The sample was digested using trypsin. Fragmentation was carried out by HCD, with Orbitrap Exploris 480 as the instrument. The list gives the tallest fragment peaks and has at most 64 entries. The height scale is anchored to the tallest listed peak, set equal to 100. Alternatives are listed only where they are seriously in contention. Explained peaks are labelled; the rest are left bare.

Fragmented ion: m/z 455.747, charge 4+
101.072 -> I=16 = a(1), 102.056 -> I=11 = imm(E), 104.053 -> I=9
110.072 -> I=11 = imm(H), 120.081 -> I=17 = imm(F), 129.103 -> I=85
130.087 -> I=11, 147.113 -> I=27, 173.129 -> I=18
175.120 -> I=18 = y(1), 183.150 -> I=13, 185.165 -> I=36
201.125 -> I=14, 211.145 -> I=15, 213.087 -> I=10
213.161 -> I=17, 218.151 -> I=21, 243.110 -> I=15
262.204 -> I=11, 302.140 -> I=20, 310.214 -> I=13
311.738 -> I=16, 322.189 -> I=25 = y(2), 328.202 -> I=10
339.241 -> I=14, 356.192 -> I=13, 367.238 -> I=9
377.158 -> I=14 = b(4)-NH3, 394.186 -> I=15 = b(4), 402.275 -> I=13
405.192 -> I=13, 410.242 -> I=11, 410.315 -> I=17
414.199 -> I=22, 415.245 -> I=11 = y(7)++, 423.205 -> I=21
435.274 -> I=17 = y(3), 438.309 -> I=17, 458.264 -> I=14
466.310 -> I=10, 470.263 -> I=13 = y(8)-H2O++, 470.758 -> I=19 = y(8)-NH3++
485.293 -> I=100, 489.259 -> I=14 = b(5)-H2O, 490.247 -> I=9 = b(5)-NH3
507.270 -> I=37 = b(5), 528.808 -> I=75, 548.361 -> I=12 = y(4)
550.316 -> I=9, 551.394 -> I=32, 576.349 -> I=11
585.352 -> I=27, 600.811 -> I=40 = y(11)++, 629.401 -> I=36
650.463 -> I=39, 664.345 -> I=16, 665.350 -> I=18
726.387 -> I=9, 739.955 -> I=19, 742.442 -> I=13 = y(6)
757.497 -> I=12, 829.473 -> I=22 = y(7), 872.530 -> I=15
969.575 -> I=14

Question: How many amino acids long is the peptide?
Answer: 17 residues.

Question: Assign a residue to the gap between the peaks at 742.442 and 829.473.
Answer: The spacing comes out at 87.031. That corresponds to serine (S), residue mass 87.032.

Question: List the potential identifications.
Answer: QHGALLGGEQSGHLIFR
Posterior probability: 99%
Further peaks fit a co-eluting peptide: LVKPLVLSPDKGAVALAK/4 at m/z 455.54, with y(1) 147.11, b(2) 213.16, y(2) 218.15, y(4) 402.28, b(4) 438.31, b(5) 551.39, y(7) 629.40, b(6) 650.46, y(8) 757.50, y(9) 872.53, y(10) 969.58